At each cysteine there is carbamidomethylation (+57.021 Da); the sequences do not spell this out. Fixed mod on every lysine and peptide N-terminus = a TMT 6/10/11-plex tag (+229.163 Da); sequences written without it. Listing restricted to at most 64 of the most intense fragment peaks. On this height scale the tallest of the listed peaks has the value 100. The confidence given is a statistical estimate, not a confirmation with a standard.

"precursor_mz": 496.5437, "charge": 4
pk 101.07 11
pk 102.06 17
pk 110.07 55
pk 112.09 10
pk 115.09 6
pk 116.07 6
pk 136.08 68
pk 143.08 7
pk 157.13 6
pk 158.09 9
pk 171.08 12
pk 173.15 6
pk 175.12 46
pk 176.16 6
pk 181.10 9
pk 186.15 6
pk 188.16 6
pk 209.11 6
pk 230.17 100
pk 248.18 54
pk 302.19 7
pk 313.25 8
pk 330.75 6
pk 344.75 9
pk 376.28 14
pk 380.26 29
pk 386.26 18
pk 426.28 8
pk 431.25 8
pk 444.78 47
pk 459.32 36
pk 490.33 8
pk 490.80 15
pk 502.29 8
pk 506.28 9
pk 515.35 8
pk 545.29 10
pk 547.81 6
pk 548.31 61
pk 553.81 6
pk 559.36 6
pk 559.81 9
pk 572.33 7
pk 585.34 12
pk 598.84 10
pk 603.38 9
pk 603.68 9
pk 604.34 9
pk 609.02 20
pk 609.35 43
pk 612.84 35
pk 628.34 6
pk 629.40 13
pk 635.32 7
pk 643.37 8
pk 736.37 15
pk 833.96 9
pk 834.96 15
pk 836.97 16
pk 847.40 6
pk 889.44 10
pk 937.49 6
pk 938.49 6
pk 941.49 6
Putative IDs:
1. TKYEDEINKR, high
Modified residues: only the fixed ones | Elemental formula: C79[13C]12H150N19[15N]3O26 | Matched intensity: 45% | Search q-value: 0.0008 | Source protein: Keratin, type II cytoskeletal 1 (Krt1, P04104) | Observed mass: 1982.146 Da
Annotated peaks:
immonium E 102.06
immonium R-NH3 112.09
immonium Y 136.08
y1-NH3 158.09
y1 175.12
cleaved tag 230.17
b2^2+ 344.75
y4^2+ 380.26
b3^2+ 426.28
y5^2+ 444.78
b4^2+ 490.80
y6^2+ 502.29
y2-NH3 515.35
b5^2+ 548.31
b6^2+ 612.84
y3-NH3 629.40

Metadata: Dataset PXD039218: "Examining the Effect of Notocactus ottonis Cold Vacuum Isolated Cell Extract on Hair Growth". Topical application of a cactus (Notocactus ottonis) cell extract, minoxidil (positive control) or vehicle was tested for hair growth in mice. Back skin was sampled at 1, 2 and 3 weeks for TMT-based proteomics. Recorded for this sample: organism: Mus musculus; material: skin; treatment: vehicle (propylene glycol, ethanol, water); time: 1 week; fraction: 4. Proteins were cut into peptides with trypsin. Acquired on Q Exactive with HCD.